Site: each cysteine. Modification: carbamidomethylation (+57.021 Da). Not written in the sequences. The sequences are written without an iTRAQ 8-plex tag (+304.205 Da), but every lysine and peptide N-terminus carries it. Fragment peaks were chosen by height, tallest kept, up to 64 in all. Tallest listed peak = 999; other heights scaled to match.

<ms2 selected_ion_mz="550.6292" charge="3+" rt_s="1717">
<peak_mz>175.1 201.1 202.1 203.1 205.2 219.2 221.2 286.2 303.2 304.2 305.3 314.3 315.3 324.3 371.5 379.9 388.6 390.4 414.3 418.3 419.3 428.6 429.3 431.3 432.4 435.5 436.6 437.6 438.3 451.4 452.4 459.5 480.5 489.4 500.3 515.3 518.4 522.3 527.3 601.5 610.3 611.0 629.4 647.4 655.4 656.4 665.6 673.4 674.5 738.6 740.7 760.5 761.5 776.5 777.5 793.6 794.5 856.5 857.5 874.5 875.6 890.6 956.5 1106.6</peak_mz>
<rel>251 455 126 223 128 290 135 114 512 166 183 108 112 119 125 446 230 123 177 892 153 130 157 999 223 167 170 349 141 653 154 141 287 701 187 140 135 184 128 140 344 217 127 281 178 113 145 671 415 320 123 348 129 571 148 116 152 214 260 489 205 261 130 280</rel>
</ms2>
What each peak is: 175.1: y_1 +R | 303.2: y_2 +Q | 431.3: y_3 +Q | 673.4: y_5 +EL | 760.5: y_6 +S | 874.5: y_7 +N | 437.6: y_7++ | 418.3: b_1 +L | 647.4: b_3 +QT | 776.5: b_4 +E | 890.6: b_5 +N | 489.4: b_6++ +S | 1106.6: b_7 +E | 610.3: b_8++ +L | 738.6: b_10++ +QQ | 286.2: y_2-NH3 | 414.3: y_3-NH3 | 655.4: y_5-H2O | 856.5: y_7-H2O | 857.5: y_7-NH3 | 480.5: b_6-H2O++ | 601.5: b_8-H2O++ | 665.6: b_9-H2O++ | 390.4: a_1 | 518.4: a_2 | 419.3: b_1 M+1 | 432.4: y_3 M+1 | 761.5: y_6 M+1 | 777.5: b_4 M+1 | 875.6: y_7 M+1
Proposed sequence: LQTENSELQQR
Chance of being right: 99%
Modified residues: only the fixed ones
Monoisotopic mass: 1648.8687 Da
Precursor error: -1.8 ppm
Explained intensity: 60%
Bonds covered: 9 of 10
Protein match: General vesicular transport factor p115 (Uso1, P41542)
Location: 811-821
Order not fixed by the main ion series: Q2-T3

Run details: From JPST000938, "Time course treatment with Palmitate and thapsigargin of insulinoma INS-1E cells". Sampled organism(s): Rattus rattus. Conditions of this sample: material: INS-1E insulinoma cells; strain: INS-1E. Enzyme: trypsin. Which instrument and fragmentation? LTQ Orbitrap Velos and CID. Fragment masses are of low resolution, good to about 0.5 m/z.